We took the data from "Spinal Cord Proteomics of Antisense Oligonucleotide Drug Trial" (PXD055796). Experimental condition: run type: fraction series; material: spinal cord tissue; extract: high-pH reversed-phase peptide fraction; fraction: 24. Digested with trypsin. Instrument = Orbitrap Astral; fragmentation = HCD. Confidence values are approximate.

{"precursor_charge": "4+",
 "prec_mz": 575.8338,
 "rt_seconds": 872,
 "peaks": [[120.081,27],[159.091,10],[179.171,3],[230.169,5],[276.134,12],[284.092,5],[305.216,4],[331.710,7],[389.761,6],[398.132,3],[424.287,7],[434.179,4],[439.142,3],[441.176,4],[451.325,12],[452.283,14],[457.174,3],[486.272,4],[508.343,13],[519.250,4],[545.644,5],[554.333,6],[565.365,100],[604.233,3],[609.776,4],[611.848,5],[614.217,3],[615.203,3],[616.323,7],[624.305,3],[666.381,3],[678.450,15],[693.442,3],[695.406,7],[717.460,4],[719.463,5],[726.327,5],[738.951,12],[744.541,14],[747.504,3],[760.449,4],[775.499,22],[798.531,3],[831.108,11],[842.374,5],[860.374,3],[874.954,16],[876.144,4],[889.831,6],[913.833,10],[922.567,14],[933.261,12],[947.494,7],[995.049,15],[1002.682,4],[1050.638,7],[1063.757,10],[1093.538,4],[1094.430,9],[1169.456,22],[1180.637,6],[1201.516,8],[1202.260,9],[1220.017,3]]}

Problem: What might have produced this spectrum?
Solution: [TMTpro]-FIPIFQGDDSVVIGGK[TMTpro]
Reliability: firm
Other contenders: none in contention

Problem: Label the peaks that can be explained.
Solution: 120.081 immonium F | 305.216 intact tag | 424.287 a1 | 451.325 y1 | 452.283 b1 | 486.272 int PIFQ | 508.343 y2 | 565.365 b2 | 678.450 y4 | 775.499 b4 | 922.567 b5 | 1050.638 b6

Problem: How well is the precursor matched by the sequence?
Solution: The theoretical value, m/z 575.8341, yields a relative error of -0.5 ppm.